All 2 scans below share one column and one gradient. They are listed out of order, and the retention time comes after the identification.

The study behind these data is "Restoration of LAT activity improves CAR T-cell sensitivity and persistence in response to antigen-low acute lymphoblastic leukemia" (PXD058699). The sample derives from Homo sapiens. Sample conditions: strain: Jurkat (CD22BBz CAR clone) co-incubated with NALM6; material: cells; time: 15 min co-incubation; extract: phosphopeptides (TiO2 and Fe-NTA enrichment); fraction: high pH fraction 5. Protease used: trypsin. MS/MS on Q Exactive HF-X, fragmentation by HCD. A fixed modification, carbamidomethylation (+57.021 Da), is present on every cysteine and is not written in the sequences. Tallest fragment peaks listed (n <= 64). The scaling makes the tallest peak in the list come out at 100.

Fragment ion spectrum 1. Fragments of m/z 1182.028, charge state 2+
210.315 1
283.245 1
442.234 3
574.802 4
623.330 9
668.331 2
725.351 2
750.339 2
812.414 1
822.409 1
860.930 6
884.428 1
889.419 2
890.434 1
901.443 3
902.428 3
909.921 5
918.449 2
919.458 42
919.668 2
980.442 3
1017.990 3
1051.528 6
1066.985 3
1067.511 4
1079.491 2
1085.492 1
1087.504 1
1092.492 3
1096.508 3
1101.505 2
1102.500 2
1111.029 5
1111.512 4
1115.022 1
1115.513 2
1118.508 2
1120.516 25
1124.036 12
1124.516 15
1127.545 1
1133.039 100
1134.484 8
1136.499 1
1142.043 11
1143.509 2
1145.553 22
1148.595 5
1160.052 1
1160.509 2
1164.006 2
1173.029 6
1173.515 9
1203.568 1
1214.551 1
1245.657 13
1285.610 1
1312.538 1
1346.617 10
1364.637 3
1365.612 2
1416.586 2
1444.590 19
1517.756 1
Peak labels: 442.234 (y4), 668.331 (y6), 725.351 (y7), 822.409 (y8), 860.930 (y16-H3PO4 2+), 901.443 (y9-H2O), 902.428 (y9-NH3), 909.921 (y16 2+), 918.449 (y17-H3PO4 2+), 919.458 (y9), 980.442 (b8), 1017.990 (y19-H3PO4 2+), 1066.985 (y19 2+), 1120.516 (b10-H3PO4), 1127.545 (y11-H2O), 1133.039 (precursor-H3PO4 2+), 1145.553 (y11), 1173.029 (precursor-H2O 2+), 1173.515 (precursor-NH3 2+), 1285.610 (y13-H3PO4), 1312.538 (y12), 1346.617 (b12-H3PO4), 1416.586 (a12), 1444.590 (b12)
Possible identities:
1. TEAQDLCR(+6)AS(ph)PEPPGPESSSR(+6): confident
Eluted at 45.0 min

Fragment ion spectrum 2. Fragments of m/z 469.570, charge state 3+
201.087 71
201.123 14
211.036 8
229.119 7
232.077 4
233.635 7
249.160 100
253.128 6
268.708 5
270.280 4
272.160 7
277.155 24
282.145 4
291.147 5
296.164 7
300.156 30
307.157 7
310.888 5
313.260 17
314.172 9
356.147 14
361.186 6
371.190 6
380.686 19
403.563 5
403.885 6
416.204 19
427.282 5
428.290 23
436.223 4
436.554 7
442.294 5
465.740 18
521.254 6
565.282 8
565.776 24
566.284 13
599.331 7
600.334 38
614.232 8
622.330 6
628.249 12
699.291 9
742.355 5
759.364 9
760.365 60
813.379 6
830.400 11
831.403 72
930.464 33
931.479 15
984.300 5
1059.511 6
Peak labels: 201.087 (int AE), 201.123 (int EV-CO), 229.119 (int EV), 232.077 (int AC), 249.160 (a2), 272.160 (y4 2+), 277.155 (b2), 282.145 (int AEV-H2O), 300.156 (int AEV), 313.260 (y2), 314.172 (int LAE), 371.190 (int AEVA), 380.686 (y6 2+), 416.204 (y7 2+), 428.290 (y3), 465.740 (y8 2+), 521.254 (y9-H2O 2+), 565.776 (y10 2+), 600.334 (y5), 742.355 (y6-H2O), 760.365 (y6), 831.403 (y7), 930.464 (y8), 1059.511 (y9)
Possible identities:
1. YLAEVACGDDR(+6)K(+4): confident
Eluted at 27.1 min